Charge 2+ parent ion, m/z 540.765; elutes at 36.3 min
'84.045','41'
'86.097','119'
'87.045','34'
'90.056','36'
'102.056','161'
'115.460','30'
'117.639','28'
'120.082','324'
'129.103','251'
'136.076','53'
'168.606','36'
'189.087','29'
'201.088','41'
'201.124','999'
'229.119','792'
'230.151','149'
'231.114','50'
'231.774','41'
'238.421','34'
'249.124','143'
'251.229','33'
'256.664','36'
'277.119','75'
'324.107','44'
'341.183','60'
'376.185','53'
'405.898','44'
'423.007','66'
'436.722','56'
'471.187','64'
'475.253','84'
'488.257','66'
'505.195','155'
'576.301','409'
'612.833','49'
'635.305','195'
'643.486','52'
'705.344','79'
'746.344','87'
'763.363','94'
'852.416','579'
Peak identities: y1 = 90.056; y4 = 475.253; y5 = 576.301; y6 = 705.344; y7 = 852.416; b2 = 229.119; b3 = 376.185; y2-NH3 = 201.088; a2 = 201.124; int. TK = 230.151; int. EF-CO = 249.124; int. EF = 277.119; Imm-E-H2O = 84.045; Imm-E = 102.056; Imm-F = 120.082
Ranked matches:
1. VEFETKEQA - 99%
Modified residues: none | Elemental formula: C47H73N11O18 | Theoretical neutral mass: 1079.5135 Da | Cleavages seen: 5 of 8 | From protein: La-related protein 7 (LARP7, Q4G0J3) | Residues: 171-179 | Protein's organism: Homo sapiens | Measured neutral mass: 1079.515 Da | Stretches of unproven order: V1-E2, K6-Q8

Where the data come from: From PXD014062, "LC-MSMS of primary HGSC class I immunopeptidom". This sample is of Homo sapiens origin. Sample details: material: ovarian tumor tissue; clinical group: high-grade serous ovarian carcinoma; extract: MHC class I immunoprecipitated peptides (W6/32). The peptides were analyzed without enzymatic digestion. Acquisition was done on Q Exactive HF.